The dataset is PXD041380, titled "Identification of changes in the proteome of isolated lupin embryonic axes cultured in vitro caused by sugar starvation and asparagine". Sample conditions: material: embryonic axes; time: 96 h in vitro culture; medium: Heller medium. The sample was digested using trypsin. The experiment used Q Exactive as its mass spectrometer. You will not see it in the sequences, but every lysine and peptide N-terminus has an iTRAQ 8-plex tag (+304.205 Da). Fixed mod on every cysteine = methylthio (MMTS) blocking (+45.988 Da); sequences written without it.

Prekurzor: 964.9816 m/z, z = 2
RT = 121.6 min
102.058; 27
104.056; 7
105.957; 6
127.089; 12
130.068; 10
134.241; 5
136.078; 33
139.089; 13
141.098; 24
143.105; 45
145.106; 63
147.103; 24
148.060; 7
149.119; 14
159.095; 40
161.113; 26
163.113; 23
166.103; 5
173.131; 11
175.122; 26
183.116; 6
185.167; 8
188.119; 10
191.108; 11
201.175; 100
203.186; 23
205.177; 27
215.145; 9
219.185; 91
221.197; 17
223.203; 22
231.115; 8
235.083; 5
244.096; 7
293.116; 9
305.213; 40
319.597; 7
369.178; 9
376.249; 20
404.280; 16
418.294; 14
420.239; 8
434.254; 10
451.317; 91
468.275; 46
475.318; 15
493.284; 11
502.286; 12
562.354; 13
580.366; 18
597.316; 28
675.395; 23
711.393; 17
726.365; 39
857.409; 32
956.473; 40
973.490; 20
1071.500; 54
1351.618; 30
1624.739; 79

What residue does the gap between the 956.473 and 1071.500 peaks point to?
The gap is 115.027, which matches aspartate (D), residue mass 115.027.

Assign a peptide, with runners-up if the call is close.
1. YEEMVDFMEK (confidence 99%)

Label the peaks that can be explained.
136.078 -> immonium Y, 305.213 -> intact tag, 451.317 -> y1, 468.275 -> b1, 562.354 -> y2-H2O, 580.366 -> y2, 597.316 -> b2, 711.393 -> y3, 726.365 -> b3, 857.409 -> b4, 956.473 -> b5, 973.490 -> y5, 1071.500 -> b6